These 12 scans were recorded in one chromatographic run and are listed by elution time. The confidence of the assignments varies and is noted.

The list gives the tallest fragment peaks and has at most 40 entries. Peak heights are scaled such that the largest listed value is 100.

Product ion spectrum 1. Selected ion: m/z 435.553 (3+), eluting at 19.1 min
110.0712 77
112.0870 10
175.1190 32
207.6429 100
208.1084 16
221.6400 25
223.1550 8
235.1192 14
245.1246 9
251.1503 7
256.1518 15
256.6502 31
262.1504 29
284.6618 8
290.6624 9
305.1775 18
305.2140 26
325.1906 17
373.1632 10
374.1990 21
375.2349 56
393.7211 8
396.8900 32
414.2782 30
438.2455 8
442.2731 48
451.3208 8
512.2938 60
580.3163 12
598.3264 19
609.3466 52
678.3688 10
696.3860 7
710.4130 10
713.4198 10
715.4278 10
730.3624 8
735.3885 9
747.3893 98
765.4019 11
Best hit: [TMTpro]-HS[Phospho]SPHISR
Assignment confidence: 0.80
Close rivals: [TMTpro]-HSS[Phospho]PHISR, probability 0.20
The fragments leave the site open.
Matched peaks, taking the likeliest candidate:
110.0712 77 H immonium
112.0870 10 R-NH3 immonium
175.1190 32 y1
207.6429 100 none
208.1084 16 none
221.6400 25 b1 2+
223.1550 8 int(HI-CO)
235.1192 14 int(PH)
245.1246 9 y2-NH3
251.1503 7 int(HI)
256.1518 15 b2-H3PO4 2+
256.6502 31 y4 2+
262.1504 29 y2
284.6618 8 none
290.6624 9 none
305.1775 18 y5 2+
305.2140 26 cleaved tag
325.1906 17 none
373.1632 10 none
374.1990 21 none
375.2349 56 y3
393.7211 8 none
396.8900 32 none
414.2782 30 a1
438.2455 8 none
442.2731 48 b1
451.3208 8 none
512.2938 60 y4
580.3163 12 none
598.3264 19 b3-H3PO4
609.3466 52 y5
678.3688 10 y6-H2O
696.3860 7 none
710.4130 10 none
713.4198 10 none
715.4278 10 none
730.3624 8 none
735.3885 9 none
747.3893 98 none
765.4019 11 y7-H3PO4

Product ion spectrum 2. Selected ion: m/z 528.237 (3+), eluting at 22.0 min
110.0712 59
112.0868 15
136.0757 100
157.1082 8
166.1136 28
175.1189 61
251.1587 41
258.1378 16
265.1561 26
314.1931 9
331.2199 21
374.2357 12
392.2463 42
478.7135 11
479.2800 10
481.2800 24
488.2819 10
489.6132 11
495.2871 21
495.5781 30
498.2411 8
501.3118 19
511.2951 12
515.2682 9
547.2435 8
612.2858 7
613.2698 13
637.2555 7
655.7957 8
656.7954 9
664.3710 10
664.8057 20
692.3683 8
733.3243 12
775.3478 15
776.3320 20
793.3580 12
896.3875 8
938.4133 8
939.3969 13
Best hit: [TMTpro]-SHYYDS[Phospho]DRR
Assignment confidence: 0.99
Molecular formula: C58[13C]7H97N18[15N]2O24P
Matched peaks:
110.0712 59 H immonium
112.0868 15 R-NH3 immonium
136.0757 100 Y immonium
157.1082 8 y1-H2O
166.1136 28 y2 2+
175.1189 61 y1
251.1587 41 none
258.1378 16 y4-H3PO4 2+
265.1561 26 b2 2+
314.1931 9 y2-NH3
331.2199 21 y2
374.2357 12 none
392.2463 42 b1
478.7135 11 y7-H3PO4 2+
479.2800 10 none
481.2800 24 none
488.2819 10 none
489.6132 11 none
495.2871 21 none
495.5781 30 prec-H3PO4 3+
498.2411 8 none
501.3118 19 a2
511.2951 12 b2-H2O
515.2682 9 y4-H3PO4
547.2435 8 y8-H3PO4 2+
612.2858 7 none
613.2698 13 none
637.2555 7 none
655.7957 8 none
656.7954 9 none
664.3710 10 a3
664.8057 20 none
692.3683 8 b3
733.3243 12 none
775.3478 15 none
776.3320 20 none
793.3580 12 y6-H3PO4
896.3875 8 none
938.4133 8 none
939.3969 13 none

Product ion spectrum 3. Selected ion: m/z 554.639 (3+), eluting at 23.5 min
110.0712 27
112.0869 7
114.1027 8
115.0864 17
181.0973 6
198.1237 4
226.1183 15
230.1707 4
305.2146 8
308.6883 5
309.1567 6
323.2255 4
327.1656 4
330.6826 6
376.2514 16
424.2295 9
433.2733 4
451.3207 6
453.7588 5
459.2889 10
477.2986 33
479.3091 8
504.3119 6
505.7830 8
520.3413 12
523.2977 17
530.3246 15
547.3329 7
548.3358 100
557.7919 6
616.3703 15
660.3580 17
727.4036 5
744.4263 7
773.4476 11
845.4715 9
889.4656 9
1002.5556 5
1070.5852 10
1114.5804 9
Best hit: [TMTpro]-EEPITS[Phospho]LGK[TMTpro]
Assignment confidence: 0.65
Close rivals: [TMTpro]-EEPIT[Phospho]SLGK[TMTpro], probability 0.25
The fragments leave the site open.
Matched peaks, taking the likeliest candidate:
110.0712 27 none
112.0869 7 none
114.1027 8 none
115.0864 17 none
181.0973 6 none
198.1237 4 none
226.1183 15 none
230.1707 4 none
305.2146 8 cleaved tag
308.6883 5 none
309.1567 6 none
323.2255 4 none
327.1656 4 none
330.6826 6 none
376.2514 16 none
424.2295 9 none
433.2733 4 none
451.3207 6 y1
453.7588 5 none
459.2889 10 none
477.2986 33 none
479.3091 8 none
504.3119 6 none
505.7830 8 none
520.3413 12 none
523.2977 17 none
530.3246 15 none
547.3329 7 none
548.3358 100 none
557.7919 6 none
616.3703 15 none
660.3580 17 b3
727.4036 5 none
744.4263 7 none
773.4476 11 b4
845.4715 9 none
889.4656 9 y5
1002.5556 5 y6
1070.5852 10 none
1114.5804 9 none

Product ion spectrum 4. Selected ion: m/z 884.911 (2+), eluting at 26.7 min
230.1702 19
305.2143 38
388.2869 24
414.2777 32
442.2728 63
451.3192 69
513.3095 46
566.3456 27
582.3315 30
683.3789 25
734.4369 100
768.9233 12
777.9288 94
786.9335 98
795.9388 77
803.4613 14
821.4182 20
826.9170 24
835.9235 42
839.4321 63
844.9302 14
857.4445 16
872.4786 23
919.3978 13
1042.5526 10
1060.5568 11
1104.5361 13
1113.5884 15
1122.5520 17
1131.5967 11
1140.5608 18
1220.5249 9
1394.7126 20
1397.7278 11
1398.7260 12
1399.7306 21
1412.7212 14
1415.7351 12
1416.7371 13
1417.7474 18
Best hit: [TMTpro]-HASTS[Phospho]S[Phospho]PADK[TMTpro]
Assignment confidence: 0.55
Close rivals: [TMTpro]-HAS[Phospho]TSS[Phospho]PADK[TMTpro], probability 0.30; [TMTpro]-HAST[Phospho]SS[Phospho]PADK[TMTpro], probability 0.10
The fragments leave the site open.
Matched peaks, taking the likeliest candidate:
230.1702 19 none
305.2143 38 cleaved tag
388.2869 24 none
414.2777 32 a1
442.2728 63 b1
451.3192 69 y1
513.3095 46 b2
566.3456 27 y2
582.3315 30 b3-H2O
683.3789 25 b4-H2O
734.4369 100 y4
768.9233 12 none
777.9288 94 none
786.9335 98 none
795.9388 77 none
803.4613 14 y5-H3PO4
821.4182 20 none
826.9170 24 none
835.9235 42 prec-H3PO4 2+
839.4321 63 none
844.9302 14 none
857.4445 16 none
872.4786 23 none
919.3978 13 none
1042.5526 10 none
1060.5568 11 none
1104.5361 13 none
1113.5884 15 none
1122.5520 17 none
1131.5967 11 none
1140.5608 18 none
1220.5249 9 b9-H3PO4
1394.7126 20 none
1397.7278 11 none
1398.7260 12 none
1399.7306 21 none
1412.7212 14 none
1415.7351 12 none
1416.7371 13 none
1417.7474 18 none

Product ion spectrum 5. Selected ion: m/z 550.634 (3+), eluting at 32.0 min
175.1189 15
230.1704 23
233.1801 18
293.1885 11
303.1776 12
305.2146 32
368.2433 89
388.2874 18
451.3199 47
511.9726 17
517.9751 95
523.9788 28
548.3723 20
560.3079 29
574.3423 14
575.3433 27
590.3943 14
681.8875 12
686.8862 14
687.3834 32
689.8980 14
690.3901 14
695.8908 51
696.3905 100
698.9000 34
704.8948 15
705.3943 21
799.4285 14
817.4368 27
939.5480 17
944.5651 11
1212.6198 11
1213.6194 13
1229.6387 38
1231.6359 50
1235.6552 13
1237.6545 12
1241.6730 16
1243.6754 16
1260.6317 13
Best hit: [TMTpro]-GS[Phospho]SLADQRK[TMTpro]
Assignment confidence: 0.50
Close rivals: [TMTpro]-GSS[Phospho]LADQRK[TMTpro], probability 0.40
The fragments leave the site open.
Matched peaks, taking the likeliest candidate:
175.1189 15 none
230.1704 23 none
233.1801 18 none
293.1885 11 none
303.1776 12 none
305.2146 32 cleaved tag
368.2433 89 y3 2+
388.2874 18 none
451.3199 47 y1
511.9726 17 none
517.9751 95 prec-H3PO4 3+
523.9788 28 none
548.3723 20 none
560.3079 29 none
574.3423 14 none
575.3433 27 none
590.3943 14 y2-NH3
681.8875 12 none
686.8862 14 none
687.3834 32 none
689.8980 14 none
690.3901 14 none
695.8908 51 none
696.3905 100 none
698.9000 34 none
704.8948 15 none
705.3943 21 none
799.4285 14 none
817.4368 27 b6-H3PO4
939.5480 17 none
944.5651 11 none
1212.6198 11 none
1213.6194 13 none
1229.6387 38 none
1231.6359 50 none
1235.6552 13 none
1237.6545 12 none
1241.6730 16 none
1243.6754 16 none
1260.6317 13 none

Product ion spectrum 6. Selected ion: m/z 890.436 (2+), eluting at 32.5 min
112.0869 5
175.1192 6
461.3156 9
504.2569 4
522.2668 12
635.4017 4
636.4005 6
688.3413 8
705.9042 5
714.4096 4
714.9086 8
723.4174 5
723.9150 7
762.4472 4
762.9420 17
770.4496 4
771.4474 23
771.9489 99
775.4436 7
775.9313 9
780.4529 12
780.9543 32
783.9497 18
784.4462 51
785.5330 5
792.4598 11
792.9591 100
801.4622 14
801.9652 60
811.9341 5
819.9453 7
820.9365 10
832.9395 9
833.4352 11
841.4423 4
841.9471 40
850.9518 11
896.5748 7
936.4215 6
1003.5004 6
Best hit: [TMTpro]-RLPRS[Phospho]PS[Phospho]PYSR
Assignment confidence: 0.85
Close rivals: [TMTpro]-RLPRS[Phospho]PSPYS[Phospho]R, probability 0.05
The fragments leave the site open.
Molecular formula: C65[13C]7H121N21[15N]2O25P2
Matched peaks, taking the likeliest candidate:
112.0869 5 R-NH3 immonium
175.1192 6 y1
461.3156 9 b1
504.2569 4 y4-H2O
522.2668 12 y4
635.4017 4 none
636.4005 6 none
688.3413 8 y6-H3PO4
705.9042 5 none
714.4096 4 none
714.9086 8 none
723.4174 5 none
723.9150 7 none
762.4472 4 none
762.9420 17 none
770.4496 4 none
771.4474 23 none
771.9489 99 none
775.4436 7 none
775.9313 9 none
780.4529 12 none
780.9543 32 none
783.9497 18 none
784.4462 51 none
785.5330 5 none
792.4598 11 none
792.9591 100 none
801.4622 14 none
801.9652 60 none
811.9341 5 none
819.9453 7 none
820.9365 10 none
832.9395 9 none
833.4352 11 none
841.4423 4 prec-H3PO4 2+
841.9471 40 none
850.9518 11 none
896.5748 7 b5-H3PO4
936.4215 6 none
1003.5004 6 none

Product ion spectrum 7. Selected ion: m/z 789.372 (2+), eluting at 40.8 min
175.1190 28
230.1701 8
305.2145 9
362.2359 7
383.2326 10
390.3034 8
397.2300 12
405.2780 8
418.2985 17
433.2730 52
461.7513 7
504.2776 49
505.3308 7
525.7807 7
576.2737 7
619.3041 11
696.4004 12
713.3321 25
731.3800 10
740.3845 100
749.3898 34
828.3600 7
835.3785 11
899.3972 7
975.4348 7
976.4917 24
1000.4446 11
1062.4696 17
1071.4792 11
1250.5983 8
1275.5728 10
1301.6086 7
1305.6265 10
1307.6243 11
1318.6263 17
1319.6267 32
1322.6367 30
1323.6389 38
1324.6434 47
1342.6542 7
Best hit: [TMTpro]-LSAS[Phospho]SEDISER
Assignment confidence: 0.90
Close rivals: [TMTpro]-LSASS[Phospho]EDISER, probability 0.05
The fragments leave the site open.
Molecular formula: C55[13C]7H106N15[15N]2O28P
Matched peaks, taking the likeliest candidate:
175.1190 28 y1
230.1701 8 none
305.2145 9 cleaved tag
362.2359 7 none
383.2326 10 none
390.3034 8 a1
397.2300 12 none
405.2780 8 none
418.2985 17 b1
433.2730 52 none
461.7513 7 none
504.2776 49 y4
505.3308 7 b2
525.7807 7 none
576.2737 7 none
619.3041 11 y5
696.4004 12 none
713.3321 25 none
731.3800 10 none
740.3845 100 prec-H3PO4 2+
749.3898 34 none
828.3600 7 none
835.3785 11 y7
899.3972 7 none
975.4348 7 y9-H3PO4
976.4917 24 b7-H3PO4
1000.4446 11 none
1062.4696 17 y10-H3PO4
1071.4792 11 none
1250.5983 8 none
1275.5728 10 none
1301.6086 7 none
1305.6265 10 none
1307.6243 11 none
1318.6263 17 none
1319.6267 32 none
1322.6367 30 none
1323.6389 38 none
1324.6434 47 none
1342.6542 7 none

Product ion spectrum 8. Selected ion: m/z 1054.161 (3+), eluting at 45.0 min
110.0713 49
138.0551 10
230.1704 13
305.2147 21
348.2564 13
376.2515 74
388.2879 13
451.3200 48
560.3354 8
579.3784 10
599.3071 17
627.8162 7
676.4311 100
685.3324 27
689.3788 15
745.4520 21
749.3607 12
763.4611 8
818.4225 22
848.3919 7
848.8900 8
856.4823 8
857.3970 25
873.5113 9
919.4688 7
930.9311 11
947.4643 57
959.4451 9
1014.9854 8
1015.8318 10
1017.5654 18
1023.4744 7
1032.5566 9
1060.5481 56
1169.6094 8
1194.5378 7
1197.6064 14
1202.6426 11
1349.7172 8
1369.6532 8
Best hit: [TMTpro]-APSEEELHGDQTDFGQGSQS[Phospho]PQK[TMTpro]
Assignment confidence: 0.80
Close rivals: [TMTpro]-APSEEELHGDQTDFGQGS[Phospho]QSPQK[TMTpro], probability 0.20
The fragments leave the site open.
Matched peaks, taking the likeliest candidate:
110.0713 49 H immonium
138.0551 10 none
230.1704 13 none
305.2147 21 cleaved tag
348.2564 13 a1
376.2515 74 b1
388.2879 13 none
451.3200 48 y1
560.3354 8 b3
579.3784 10 y2
599.3071 17 b8 2+
627.8162 7 b9 2+
676.4311 100 y3
685.3324 27 b10 2+
689.3788 15 b4
745.4520 21 y4-H3PO4
749.3607 12 b11 2+
763.4611 8 none
818.4225 22 b5
848.3919 7 b13-H2O 2+
848.8900 8 b13-NH3 2+
856.4823 8 none
857.3970 25 b13 2+
873.5113 9 y5-H3PO4
919.4688 7 a6
930.9311 11 b14 2+
947.4643 57 b6
959.4451 9 b15 2+
1014.9854 8 none
1015.8318 10 none
1017.5654 18 y7-H3PO4
1023.4744 7 b16 2+
1032.5566 9 a7
1060.5481 56 b7
1169.6094 8 a8
1194.5378 7 none
1197.6064 14 b8
1202.6426 11 y9-H3PO4
1349.7172 8 y10-H3PO4
1369.6532 8 b10

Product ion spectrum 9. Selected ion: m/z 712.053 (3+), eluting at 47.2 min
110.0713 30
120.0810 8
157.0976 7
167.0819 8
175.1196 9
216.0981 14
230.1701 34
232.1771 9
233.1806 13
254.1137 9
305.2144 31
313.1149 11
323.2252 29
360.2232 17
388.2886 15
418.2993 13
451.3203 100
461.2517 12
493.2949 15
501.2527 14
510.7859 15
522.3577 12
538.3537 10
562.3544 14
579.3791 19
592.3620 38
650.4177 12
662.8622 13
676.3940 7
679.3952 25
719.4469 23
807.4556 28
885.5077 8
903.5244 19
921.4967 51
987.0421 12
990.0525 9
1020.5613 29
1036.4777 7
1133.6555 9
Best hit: [TMTpro]-TSVSQNVIPSS[Phospho]AQK[TMTpro]
Assignment confidence: 0.80
Close rivals: [TMTpro]-TSVSQNVIPS[Phospho]SAQK[TMTpro], probability 0.20
The fragments leave the site open.
Matched peaks, taking the likeliest candidate:
110.0713 30 none
120.0810 8 none
157.0976 7 none
167.0819 8 none
175.1196 9 none
216.0981 14 int(SQ)
230.1701 34 none
232.1771 9 none
233.1806 13 none
254.1137 9 none
305.2144 31 cleaved tag
313.1149 11 none
323.2252 29 none
360.2232 17 y4-H3PO4 2+
388.2886 15 none
418.2993 13 none
451.3203 100 y1
461.2517 12 none
493.2949 15 b2
501.2527 14 y6 2+
510.7859 15 none
522.3577 12 none
538.3537 10 none
562.3544 14 y2-NH3
579.3791 19 y2
592.3620 38 b3
650.4177 12 y3
662.8622 13 none
676.3940 7 none
679.3952 25 b4
719.4469 23 none
807.4556 28 b5
885.5077 8 none
903.5244 19 y6-H3PO4
921.4967 51 b6
987.0421 12 none
990.0525 9 none
1020.5613 29 b7
1036.4777 7 none
1133.6555 9 b8

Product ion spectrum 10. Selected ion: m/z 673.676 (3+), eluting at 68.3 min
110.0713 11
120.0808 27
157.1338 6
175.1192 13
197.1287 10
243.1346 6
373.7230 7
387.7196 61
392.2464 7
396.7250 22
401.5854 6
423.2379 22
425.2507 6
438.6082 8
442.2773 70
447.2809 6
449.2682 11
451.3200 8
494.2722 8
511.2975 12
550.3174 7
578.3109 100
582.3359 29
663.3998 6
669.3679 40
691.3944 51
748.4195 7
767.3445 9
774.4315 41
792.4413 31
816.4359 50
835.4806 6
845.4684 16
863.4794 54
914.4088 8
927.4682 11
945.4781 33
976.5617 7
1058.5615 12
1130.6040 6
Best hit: [TMTpro]-SGELTALEFSAS[Phospho]PGLR
Assignment confidence: 0.99
Molecular formula: C79[13C]7H141N20[15N]2O31P
Matched peaks:
110.0713 11 none
120.0808 27 F immonium
157.1338 6 none
175.1192 13 y1
197.1287 10 none
243.1346 6 int(EL)
373.7230 7 none
387.7196 61 none
392.2464 7 b1
396.7250 22 none
401.5854 6 none
423.2379 22 none
425.2507 6 y4-NH3
438.6082 8 none
442.2773 70 y4
447.2809 6 none
449.2682 11 b2
451.3200 8 none
494.2722 8 none
511.2975 12 y5-H3PO4
550.3174 7 a3
578.3109 100 b3
582.3359 29 y6-H3PO4
663.3998 6 a4
669.3679 40 y7-H3PO4
691.3944 51 b4
748.4195 7 none
767.3445 9 y7
774.4315 41 b5-H2O
792.4413 31 b5
816.4359 50 y8-H3PO4
835.4806 6 a6
845.4684 16 b6-H2O
863.4794 54 b6
914.4088 8 y8
927.4682 11 none
945.4781 33 y9-H3PO4
976.5617 7 b7
1058.5615 12 y10-H3PO4
1130.6040 6 none

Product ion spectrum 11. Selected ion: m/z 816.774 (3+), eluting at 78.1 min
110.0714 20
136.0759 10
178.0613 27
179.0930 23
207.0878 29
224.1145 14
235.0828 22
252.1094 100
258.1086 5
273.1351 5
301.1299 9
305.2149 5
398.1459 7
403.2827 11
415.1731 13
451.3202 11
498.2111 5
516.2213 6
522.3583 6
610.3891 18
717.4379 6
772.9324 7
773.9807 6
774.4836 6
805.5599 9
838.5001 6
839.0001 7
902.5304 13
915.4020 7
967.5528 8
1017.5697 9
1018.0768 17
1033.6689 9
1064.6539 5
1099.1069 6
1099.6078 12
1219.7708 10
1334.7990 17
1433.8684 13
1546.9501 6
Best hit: [TMTpro]-DS[Phospho]DLSLGVTINVWGRK[TMTpro]
Assignment confidence: 0.35
Close rivals: [TMTpro]-DSDLS[Phospho]LGVTINVWGRK[TMTpro], probability 0.20; something unlisted, probability 0.45
The fragments leave the site open.
Matched peaks, taking the likeliest candidate:
110.0714 20 none
136.0759 10 none
178.0613 27 none
179.0930 23 none
207.0878 29 none
224.1145 14 none
235.0828 22 none
252.1094 100 none
258.1086 5 none
273.1351 5 none
301.1299 9 none
305.2149 5 cleaved tag
398.1459 7 none
403.2827 11 none
415.1731 13 none
451.3202 11 y1
498.2111 5 none
516.2213 6 none
522.3583 6 none
610.3891 18 none
717.4379 6 y10 2+
772.9324 7 none
773.9807 6 y11 2+
774.4836 6 y11 2+ 13C
805.5599 9 none
838.5001 6 none
839.0001 7 none
902.5304 13 none
915.4020 7 none
967.5528 8 none
1017.5697 9 none
1018.0768 17 none
1033.6689 9 none
1064.6539 5 none
1099.1069 6 none
1099.6078 12 none
1219.7708 10 none
1334.7990 17 none
1433.8684 13 y10
1546.9501 6 y11

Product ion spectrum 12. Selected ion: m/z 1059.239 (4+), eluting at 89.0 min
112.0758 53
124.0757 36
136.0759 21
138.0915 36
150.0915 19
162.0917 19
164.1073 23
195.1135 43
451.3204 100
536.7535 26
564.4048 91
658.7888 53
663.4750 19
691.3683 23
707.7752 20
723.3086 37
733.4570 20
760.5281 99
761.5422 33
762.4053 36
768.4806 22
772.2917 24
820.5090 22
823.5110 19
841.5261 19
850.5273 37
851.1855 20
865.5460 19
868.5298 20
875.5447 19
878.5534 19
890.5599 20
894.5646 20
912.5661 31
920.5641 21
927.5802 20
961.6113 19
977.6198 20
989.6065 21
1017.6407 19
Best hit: [TMTpro]-TGGGGGAS[Phospho]GS[Phospho]DEDEVSEVESFILDQEDLDNPVLK[TMTpro]
Assignment confidence: 0.40
Close rivals: [TMTpro]-TGGGGGAS[Phospho]GSDEDEVS[Phospho]EVESFILDQEDLDNPVLK[TMTpro], probability 0.05; something unlisted, probability 0.55
The fragments leave the site open.
Matched peaks, taking the likeliest candidate:
112.0758 53 none
124.0757 36 none
136.0759 21 none
138.0915 36 none
150.0915 19 none
162.0917 19 none
164.1073 23 none
195.1135 43 none
451.3204 100 y1
536.7535 26 none
564.4048 91 y2
658.7888 53 none
663.4750 19 y3
691.3683 23 b6
707.7752 20 none
723.3086 37 none
733.4570 20 none
760.5281 99 y4
761.5422 33 none
762.4053 36 b7
768.4806 22 none
772.2917 24 none
820.5090 22 none
823.5110 19 none
841.5261 19 none
850.5273 37 none
851.1855 20 none
865.5460 19 none
868.5298 20 none
875.5447 19 none
878.5534 19 none
890.5599 20 none
894.5646 20 none
912.5661 31 none
920.5641 21 none
927.5802 20 none
961.6113 19 none
977.6198 20 none
989.6065 21 y6
1017.6407 19 none

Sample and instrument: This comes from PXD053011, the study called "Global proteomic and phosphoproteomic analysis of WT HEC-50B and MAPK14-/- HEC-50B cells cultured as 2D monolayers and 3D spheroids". This sample is of Homo sapiens origin. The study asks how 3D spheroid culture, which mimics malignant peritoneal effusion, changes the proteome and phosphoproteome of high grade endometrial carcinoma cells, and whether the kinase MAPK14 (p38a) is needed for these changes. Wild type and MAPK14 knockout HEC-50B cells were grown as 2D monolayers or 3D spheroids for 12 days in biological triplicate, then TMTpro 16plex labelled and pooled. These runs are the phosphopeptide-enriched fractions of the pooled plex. Experimental condition: strain: HEC-50B; material: cells; time: 12 days culture; extract: phosphopeptides (Fe-NTA enrichment); mixed conditions: wild type and MAPK14 knockout, 2D monolayer and 3D spheroid; fraction: 4. Protein digestion was performed with trypsin. Recorded with HCD fragmentation (instrument: Orbitrap Exploris 480).